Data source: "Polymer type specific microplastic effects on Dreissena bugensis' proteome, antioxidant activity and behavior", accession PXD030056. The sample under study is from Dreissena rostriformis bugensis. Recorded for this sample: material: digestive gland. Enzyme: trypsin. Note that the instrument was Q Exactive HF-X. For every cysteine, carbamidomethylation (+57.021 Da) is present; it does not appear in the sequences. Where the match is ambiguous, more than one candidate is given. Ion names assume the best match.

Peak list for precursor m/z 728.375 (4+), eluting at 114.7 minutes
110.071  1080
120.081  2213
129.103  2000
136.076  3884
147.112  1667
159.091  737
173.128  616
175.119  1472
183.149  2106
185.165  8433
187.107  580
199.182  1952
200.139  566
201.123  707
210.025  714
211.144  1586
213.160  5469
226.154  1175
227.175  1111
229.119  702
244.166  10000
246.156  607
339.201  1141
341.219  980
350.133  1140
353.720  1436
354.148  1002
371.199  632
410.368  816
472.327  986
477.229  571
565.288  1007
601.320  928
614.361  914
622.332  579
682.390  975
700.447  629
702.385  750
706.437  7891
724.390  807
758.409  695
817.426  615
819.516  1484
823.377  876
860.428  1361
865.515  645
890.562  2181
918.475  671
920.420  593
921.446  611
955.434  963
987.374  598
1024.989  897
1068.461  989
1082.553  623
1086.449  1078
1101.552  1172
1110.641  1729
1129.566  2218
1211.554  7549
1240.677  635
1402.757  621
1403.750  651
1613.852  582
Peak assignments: y(1) at 175.12; y(4) at 472.33; y(6) at 706.44; y(6)++ at 353.72; y(7) at 819.52; y(8) at 890.56; y(10) at 1110.64; y(12) at 1402.76; y(13)++ at 758.41; b(2) at 213.16; b(18)-H2O++ at 920.42; a(2) at 185.17; internal YEG at 350.13; Imm-H at 110.07; Imm-Y at 136.08; y(12) isotope at 1403.75
Likeliest peptide: IVMDSGDGVSHTVPIYEGYALPHAILR (90%)
Formula: C131H204N34O39S
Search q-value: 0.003
Observed mass: 2909.471 Da
Peptide ends: one end was not made by the enzyme
Residues whose order the peaks leave open: I1-V2, M3-P14, Y16-E17, G18-Y19, P22-H23, A24-L26